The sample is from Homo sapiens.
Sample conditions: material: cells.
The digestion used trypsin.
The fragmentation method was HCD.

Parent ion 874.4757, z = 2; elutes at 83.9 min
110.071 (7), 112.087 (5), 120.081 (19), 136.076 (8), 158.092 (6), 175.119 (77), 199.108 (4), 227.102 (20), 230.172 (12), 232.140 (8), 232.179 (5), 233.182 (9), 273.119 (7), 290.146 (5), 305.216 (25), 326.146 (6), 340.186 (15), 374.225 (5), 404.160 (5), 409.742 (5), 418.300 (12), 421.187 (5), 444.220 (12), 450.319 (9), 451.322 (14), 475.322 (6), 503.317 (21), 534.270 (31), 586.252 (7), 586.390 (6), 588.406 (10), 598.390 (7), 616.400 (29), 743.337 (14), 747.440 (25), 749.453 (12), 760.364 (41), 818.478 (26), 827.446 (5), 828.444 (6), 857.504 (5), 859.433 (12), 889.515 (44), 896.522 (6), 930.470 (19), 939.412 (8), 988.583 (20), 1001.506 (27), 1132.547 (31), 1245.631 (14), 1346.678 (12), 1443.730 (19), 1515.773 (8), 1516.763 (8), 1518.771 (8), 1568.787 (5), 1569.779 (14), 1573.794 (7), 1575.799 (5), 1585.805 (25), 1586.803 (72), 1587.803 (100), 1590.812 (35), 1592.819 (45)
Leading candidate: [TMTpro]-PTLMAAVPEIMDR (near certain)
Precursor mass error: +2.0 ppm | Bonds covered: 11 of 12
What each peak is: y1+ at 175.119 | y2+ at 290.146 | y3+ at 421.187 | y4+ at 534.270 | y6+ at 760.364 | y7+ at 859.433 | y8+ at 930.470 | y9+ at 1001.506 | y10+ at 1132.547 | y11+ at 1245.631 | y12+ at 1346.678 | b2+ at 503.317 | b3+ at 616.400 | b4+ at 747.440 | b5+ at 818.478 | b6+ at 889.515 | b7+ at 988.583 | y1-NH3+ at 158.092 | y2-NH3+ at 273.119 | y3-NH3+ at 404.160 | y6-NH3+ at 743.337 | b3-H2O+ at 598.390 | a2+ at 475.322 | a3+ at 588.406 | int. PE-CO at 199.108 | int. PE at 227.102 | int. PEI at 340.186 | int. PEIMD at 586.252 | imm R-NH3 at 112.087 | tag ion at 305.216